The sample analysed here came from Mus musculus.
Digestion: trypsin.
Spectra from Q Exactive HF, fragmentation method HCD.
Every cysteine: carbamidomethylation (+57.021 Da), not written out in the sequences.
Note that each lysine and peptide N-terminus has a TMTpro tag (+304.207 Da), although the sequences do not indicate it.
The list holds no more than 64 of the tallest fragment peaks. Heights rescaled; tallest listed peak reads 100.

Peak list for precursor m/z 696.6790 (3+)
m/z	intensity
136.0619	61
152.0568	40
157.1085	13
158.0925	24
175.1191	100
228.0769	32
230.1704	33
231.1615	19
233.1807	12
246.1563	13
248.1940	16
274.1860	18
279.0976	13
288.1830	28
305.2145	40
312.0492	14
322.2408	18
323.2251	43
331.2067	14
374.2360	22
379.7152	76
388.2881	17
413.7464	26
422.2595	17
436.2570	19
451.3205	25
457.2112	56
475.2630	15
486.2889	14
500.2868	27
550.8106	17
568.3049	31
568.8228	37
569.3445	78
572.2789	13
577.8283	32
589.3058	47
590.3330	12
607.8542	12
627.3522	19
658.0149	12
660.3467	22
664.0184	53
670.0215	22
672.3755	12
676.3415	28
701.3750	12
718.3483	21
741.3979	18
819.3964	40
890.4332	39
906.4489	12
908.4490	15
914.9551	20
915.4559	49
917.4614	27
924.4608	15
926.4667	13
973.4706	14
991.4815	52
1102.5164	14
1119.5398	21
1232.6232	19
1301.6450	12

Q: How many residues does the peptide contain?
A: Length: 15 residues.

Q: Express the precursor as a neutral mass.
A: Take the m/z, subtract 1.00728, multiply what remains by 3, and you get 2087.015 Da.

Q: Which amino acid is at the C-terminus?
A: Arginine, symbol R.

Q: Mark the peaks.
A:
m/z 175.1191: y1
m/z 379.7152: b4-H3PO4(2+)
m/z 664.0184: prec-H3PO4(3+)
m/z 991.4815: y9
m/z 589.3058: y5
m/z 305.2145: tag ion
m/z 819.3964: y7
m/z 890.4332: y8
m/z 288.1830: b2(2+)
m/z 500.2868: b6-H3PO4(2+)
m/z 158.0925: y1-NH3
m/z 718.3483: y6
m/z 1119.5398: y10
m/z 436.2570: b5-H3PO4(2+)
m/z 1232.6232: y11
m/z 231.1615: b1(2+)
m/z 550.8106: b7-H3PO4(2+)
m/z 475.2630: y4
m/z 1102.5164: y10-NH3
m/z 973.4706: y9-H2O
m/z 157.1085: y1-H2O
m/z 246.1563: y2
m/z 572.2789: y5-NH3
m/z 672.3755: b3-NH3
m/z 701.3750: b10-H3PO4(2+)
m/z 1301.6450: y12-H3PO4

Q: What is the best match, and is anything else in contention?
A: RNNS(+79.97)LQTATENTQAR
Chance of being right: 99%

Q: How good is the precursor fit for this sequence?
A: Expected m/z 696.6767; deviation +3.4 ppm.

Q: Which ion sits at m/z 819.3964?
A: m/z 819.3964 = y7; the last 7 residues (TENTQAR), charge 1+.

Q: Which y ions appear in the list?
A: y1, y2, y4, y5, y6, y7, y8, y9, y10 and y11.